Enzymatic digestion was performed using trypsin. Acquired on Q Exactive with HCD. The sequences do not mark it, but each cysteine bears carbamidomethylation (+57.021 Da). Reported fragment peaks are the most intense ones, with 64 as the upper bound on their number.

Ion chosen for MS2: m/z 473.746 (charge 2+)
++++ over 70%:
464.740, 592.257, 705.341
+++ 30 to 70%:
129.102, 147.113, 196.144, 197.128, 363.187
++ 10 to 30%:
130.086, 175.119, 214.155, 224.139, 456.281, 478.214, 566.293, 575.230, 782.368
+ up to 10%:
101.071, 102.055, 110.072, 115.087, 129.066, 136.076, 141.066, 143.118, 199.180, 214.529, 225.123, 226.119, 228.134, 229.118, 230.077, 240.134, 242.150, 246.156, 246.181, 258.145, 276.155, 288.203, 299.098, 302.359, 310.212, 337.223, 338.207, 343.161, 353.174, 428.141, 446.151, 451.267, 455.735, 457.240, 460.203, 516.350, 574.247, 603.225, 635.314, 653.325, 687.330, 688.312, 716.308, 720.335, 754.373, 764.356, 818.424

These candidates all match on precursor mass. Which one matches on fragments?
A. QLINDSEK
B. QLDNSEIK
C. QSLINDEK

A, peptide QLINDSEK. Compare the matched b and y ions: 9 for A, 5 for B and 3 for C.

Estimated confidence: very strong
Fragment annotation:
147.113 y(1)
276.155 y(2)
363.187 y(3)
478.214 y(4)
592.257 y(5)
705.341 y(6)
353.174 y(6)^2
818.424 y(7)
242.150 b(2)
129.102 y(1)-H2O
130.086 y(1)-NH3
258.145 y(2)-H2O
460.203 y(4)-H2O
574.247 y(5)-H2O
575.230 y(5)-NH3
687.330 y(6)-H2O
688.312 y(6)-NH3
224.139 b(2)-H2O
225.123 b(2)-NH3
337.223 b(3)-H2O
338.207 b(3)-NH3
451.267 b(4)-H2O
566.293 b(5)-H2O
653.325 b(6)-H2O
782.368 b(7)-H2O
101.071 a(1)
214.155 a(2)
464.740 precursor-H2O^2
228.134 int(IN)
230.077 int(ND)
343.161 int(IND)
446.151 int(NDSE)
102.055 E immonium